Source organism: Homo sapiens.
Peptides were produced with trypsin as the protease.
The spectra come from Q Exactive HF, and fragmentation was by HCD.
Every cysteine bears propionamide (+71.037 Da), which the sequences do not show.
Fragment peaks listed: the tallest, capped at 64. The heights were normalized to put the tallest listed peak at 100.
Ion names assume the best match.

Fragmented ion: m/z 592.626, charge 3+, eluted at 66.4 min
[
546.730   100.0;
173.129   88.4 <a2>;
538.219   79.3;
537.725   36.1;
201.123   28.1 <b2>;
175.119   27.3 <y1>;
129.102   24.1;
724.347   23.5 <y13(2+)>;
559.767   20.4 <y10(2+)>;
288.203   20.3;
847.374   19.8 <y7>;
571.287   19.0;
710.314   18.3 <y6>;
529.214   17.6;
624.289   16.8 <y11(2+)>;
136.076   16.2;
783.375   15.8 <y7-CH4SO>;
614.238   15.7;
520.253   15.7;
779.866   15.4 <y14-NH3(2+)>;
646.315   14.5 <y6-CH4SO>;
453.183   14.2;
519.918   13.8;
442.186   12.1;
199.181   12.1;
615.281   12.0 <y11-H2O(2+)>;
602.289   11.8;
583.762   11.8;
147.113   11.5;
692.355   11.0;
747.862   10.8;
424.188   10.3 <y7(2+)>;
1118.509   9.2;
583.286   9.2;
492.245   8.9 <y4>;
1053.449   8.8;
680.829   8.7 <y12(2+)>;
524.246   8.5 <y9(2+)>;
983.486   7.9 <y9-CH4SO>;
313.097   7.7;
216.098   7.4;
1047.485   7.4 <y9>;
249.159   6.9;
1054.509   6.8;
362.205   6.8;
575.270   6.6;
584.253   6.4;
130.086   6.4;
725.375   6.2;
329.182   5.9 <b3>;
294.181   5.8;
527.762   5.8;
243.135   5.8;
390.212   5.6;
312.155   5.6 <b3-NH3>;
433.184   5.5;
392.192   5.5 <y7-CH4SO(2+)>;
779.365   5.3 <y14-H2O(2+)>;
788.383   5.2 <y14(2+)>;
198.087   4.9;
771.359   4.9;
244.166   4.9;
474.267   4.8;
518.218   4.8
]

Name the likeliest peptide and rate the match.
SLQSLEASLHAM(ox)ESTR
Certainty: confident
Close rivals: none found